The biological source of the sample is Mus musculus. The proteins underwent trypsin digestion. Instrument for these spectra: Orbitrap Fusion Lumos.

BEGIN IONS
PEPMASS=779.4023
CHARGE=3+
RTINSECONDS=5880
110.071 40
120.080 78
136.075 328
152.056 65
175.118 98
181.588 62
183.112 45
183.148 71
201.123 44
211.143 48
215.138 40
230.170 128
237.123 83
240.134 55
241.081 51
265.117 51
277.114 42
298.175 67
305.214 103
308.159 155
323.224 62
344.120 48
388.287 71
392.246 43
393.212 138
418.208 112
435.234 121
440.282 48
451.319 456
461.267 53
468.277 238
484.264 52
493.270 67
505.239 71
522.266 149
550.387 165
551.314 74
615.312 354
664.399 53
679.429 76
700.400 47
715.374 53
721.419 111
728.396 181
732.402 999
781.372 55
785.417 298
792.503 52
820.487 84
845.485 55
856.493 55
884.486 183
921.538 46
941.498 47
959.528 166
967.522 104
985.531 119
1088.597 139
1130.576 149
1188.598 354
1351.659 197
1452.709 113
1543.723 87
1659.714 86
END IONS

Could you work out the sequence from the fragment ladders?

Neutral precursor mass: 2335.185 Da, from m/z 779.4023 at charge 3+.

Here is the y series, read from the C-terminus and starting from water plus a proton (19.018):
y1 175.118: +156.100 = R
y3 435.234: +260.116 = a gap (could be L/I + M(+15.99), or P + Y, in either order)
y4 522.266: +87.032 = S
y6 732.402: +210.136 = a gap (could be L/I + P, in either order)
y7 845.485: +113.083 = L/I
y8 959.528: +114.043 = N
y? 1188.598: +229.070 = a gap (could be D + N, in either order)
y? 1351.659: +163.061 = Y
y? 1452.709: +101.050 = T
Step from the last y ion to MH+: 883.48 = an unresolved gap

Series: b; read from: N-terminus; start: a proton (1.007):
b1 468.277: +467.270 = Y with the terminal +304.21
b2 615.312: +147.035 = M(+15.99)
b3 728.396: +113.084 = L/I
b4 785.417: +57.021 = G
b5 884.486: +99.069 = V
b6 985.531: +101.045 = T

The steps fix [+304.2071]-YM[+15.9949]LGVTY[229.070]NL[210.136]S[260.116]R, where a mass stands for residues that they leave open. Mass does not tell L from I, so L stands for either.

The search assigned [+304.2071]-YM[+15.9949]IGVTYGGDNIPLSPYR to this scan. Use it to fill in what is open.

229.070: GGD, 229.070 by calculation
210.136: PL, 210.137 by calculation
260.116: PY, 260.116 by calculation
Whole peptide: calculated 2335.184 Da, measured 2335.185.

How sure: confident
Peak labels: 136.075 (Y immonium) | 175.118 (y1) | 183.112 (VT-H2O internal) | 183.148 (IP-CO internal) | 201.123 (VT internal) | 211.143 (IP internal) | 237.123 (TY-CO internal) | 265.117 (TY internal) | 298.175 (PLS internal) | 305.214 (cleaved tag) | 344.120 (GGDN internal) | 418.208 (y3-NH3) | 435.234 (y3) | 440.282 (a1) | 468.277 (b1) | 505.239 (y4-NH3) | 522.266 (y4) | 551.314 (b2-CH4SO) | 615.312 (b2) | 664.399 (b3-CH4SO) | 700.400 (a3) | 715.374 (y6-NH3) | 721.419 (b4-CH4SO) | 728.396 (b3) | 732.402 (y6) | 785.417 (b4) | 820.487 (b5-CH4SO) | 845.485 (y7) | 856.493 (a5) | 884.486 (b5) | 921.538 (b6-CH4SO) | 959.528 (y8) | 967.522 (b6-H2O) | 985.531 (b6) | 1130.576 (b7-H2O) | 1188.598 (y11) | 1351.659 (y12) | 1452.709 (y13)